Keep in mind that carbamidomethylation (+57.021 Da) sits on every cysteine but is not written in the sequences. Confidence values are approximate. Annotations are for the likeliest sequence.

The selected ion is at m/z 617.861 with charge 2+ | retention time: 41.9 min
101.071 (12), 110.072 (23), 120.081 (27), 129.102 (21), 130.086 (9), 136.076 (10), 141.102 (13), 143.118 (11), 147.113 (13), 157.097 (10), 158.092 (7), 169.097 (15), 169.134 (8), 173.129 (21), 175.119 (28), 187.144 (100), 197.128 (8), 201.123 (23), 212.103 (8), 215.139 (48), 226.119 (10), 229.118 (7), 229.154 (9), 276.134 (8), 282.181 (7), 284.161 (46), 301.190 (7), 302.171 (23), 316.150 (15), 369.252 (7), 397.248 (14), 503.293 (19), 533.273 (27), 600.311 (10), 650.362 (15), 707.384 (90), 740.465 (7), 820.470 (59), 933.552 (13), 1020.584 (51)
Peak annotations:
y1 +R	175.119
y5	503.293
y6 +F	650.362
y7 +G	707.384
y8 +L	820.470
y9 +I	933.552
y10 +S	1020.584
b2 +TL	215.139
b3 +S	302.171
y1-NH3	158.092
b2-H2O	197.128
b3-H2O	284.161
b4-H2O	397.248
a2	187.144
LS-CO internal	173.129
LS internal	201.123
Imm-F	120.081
Candidate sequences:
* TLSILGFGTIGR, 99%
PTMs: none
Formula: C56H95N15O16
Calculated monoisotopic mass: 1233.7081 Da
Intensity explained: 69%
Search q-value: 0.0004
Observed mass: 1233.707 Da

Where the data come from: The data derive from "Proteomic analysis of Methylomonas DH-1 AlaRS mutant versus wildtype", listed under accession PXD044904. Sample origin: Methylomonas sp. The sample: strain: DH-1; material: cells; medium: nitrate mineral salts medium with 20% methane. Digestion enzyme: trypsin. Instrument = Q Exactive Plus; fragmentation = HCD.